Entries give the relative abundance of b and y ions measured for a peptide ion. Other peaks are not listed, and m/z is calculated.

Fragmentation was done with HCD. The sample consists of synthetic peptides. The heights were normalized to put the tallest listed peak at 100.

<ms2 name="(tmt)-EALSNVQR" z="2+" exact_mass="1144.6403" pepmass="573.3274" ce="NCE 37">
<mz_values>175.119 303.178 359.213 402.246 430.250 516.289 543.334 603.321 630.366 716.405 744.409 787.442 843.477 971.536</mz_values>
<intensity_values>100.0 7.0 34.0 11.0 31.0 4.0 38.0 15.0 27.0 25.0 94.0 47.0 40.0 26.0</intensity_values>
<ann>"y1" "y2" "b1" "y3" "b2" "y4" "b3" "y5" "b4" "y6" "b5" "y7" "b6" "b7"</ann>
</ms2>

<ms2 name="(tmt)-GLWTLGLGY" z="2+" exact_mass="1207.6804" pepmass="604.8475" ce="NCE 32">
<mz_values>182.081 239.103 352.187 400.276 409.208 586.355 687.403 800.487 857.508 970.592 1027.614</mz_values>
<intensity_values>18.0 25.0 2.0 6.0 2.0 12.0 41.0 19.0 100.0 21.0 10.0</intensity_values>
<ann>"y1" "y2" "y3" "b2" "y4" "b3" "b4" "b5" "b6" "b7" "b8"</ann>
</ms2>

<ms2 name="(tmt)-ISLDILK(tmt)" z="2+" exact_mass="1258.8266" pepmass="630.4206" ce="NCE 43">
<mz_values>343.254 376.276 430.286 489.360 543.370 602.444 658.397 717.471 771.481 830.555 884.565 917.587</mz_values>
<intensity_values>39.0 55.0 32.0 35.0 9.0 40.0 100.0 15.0 24.0 7.0 11.0 25.0</intensity_values>
<ann>"b1" "y1" "b2" "y2" "b3" "y3" "b4" "y4" "b5" "y5" "b6" "y6"</ann>
</ms2>

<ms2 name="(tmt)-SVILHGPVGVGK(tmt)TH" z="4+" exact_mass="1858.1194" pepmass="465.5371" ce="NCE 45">
<mz_values>156.077 257.124 307.695 317.202 336.206 385.740 390.252 414.250 416.271 418.763 463.785 467.290 512.311 516.824 529.355 642.439 671.404 770.472 779.498 827.494 926.562</mz_values>
<intensity_values>67.0 9.0 1.0 43.0 7.0 3.0 8.0 8.0 100.0 12.0 2.0 2.0 1.0 1.0 84.0 34.0 12.0 2.0 1.0 7.0 2.0</intensity_values>
<ann>"y1" "y2" "y3++" "b1" "y4++" "y5++" "b5++" "y6++" "b2" "b6++" "y7++" "b7++" "y8++" "b8++" "b3" "b4" "y4" "y5" "b5" "y6" "y7"</ann>
</ms2>

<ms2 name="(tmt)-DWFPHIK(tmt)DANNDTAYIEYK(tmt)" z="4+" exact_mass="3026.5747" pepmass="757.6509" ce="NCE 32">
<mz_values>270.173 345.197 376.276 391.237 456.732 461.604 499.947 513.274 523.626 531.276 539.339 561.640 599.654 637.997 668.382 671.679 678.345 691.903 695.358 749.416 749.713 751.735 781.466 787.407 830.422 841.956 898.978 912.457 944.529 956.491 1007.015 1015.566 1042.534 1058.570 1116.614 1124.065</mz_values>
<intensity_values>1.0 5.0 44.0 2.0 10.0 4.0 5.0 3.0 4.0 3.0 74.0 5.0 9.0 46.0 100.0 46.0 16.0 9.0 89.0 14.0 33.0 2.0 43.0 4.0 5.0 5.0 4.0 2.0 17.0 12.0 6.0 7.0 24.0 3.0 2.0 12.0</intensity_values>
<ann>"y2++" "b1" "y1" "y4++" "b5++" "b7+++" "b8+++" "b6++" "b9+++" "b2" "y2" "b10+++" "b11+++" "b12+++" "y3" "b13+++" "b3" "b7++" "b14+++" "b8++" "b15+++" "y15+++" "y4" "b16+++" "b17+++" "b10++" "b11++" "b5" "y5" "b12++" "b13++" "y6" "b14++" "y14++" "y7" "b15++"</ann>
</ms2>

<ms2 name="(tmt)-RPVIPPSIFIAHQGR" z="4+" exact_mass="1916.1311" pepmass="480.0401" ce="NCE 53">
<mz_values>175.119 193.639 232.140 242.166 249.133 284.651 291.700 348.242 360.199 386.271 396.768 445.295 483.324 488.811 497.258 545.353 568.295 582.393 681.379 695.477 792.529 828.448 889.582 976.614 1089.698</mz_values>
<intensity_values>40.0 4.0 31.0 7.0 9.0 3.0 42.0 82.0 38.0 37.0 100.0 38.0 7.0 30.0 22.0 4.0 31.0 26.0 8.0 32.0 2.0 2.0 2.0 11.0 2.0</intensity_values>
<ann>"y1" "b1++" "y2" "b2++" "y4++" "y5++" "b3++" "b4++" "y3" "b1" "b5++" "b6++" "b2" "b7++" "y4" "b8++" "y5" "b3" "y6" "b4" "b5" "y7" "b6" "b7" "b8"</ann>
</ms2>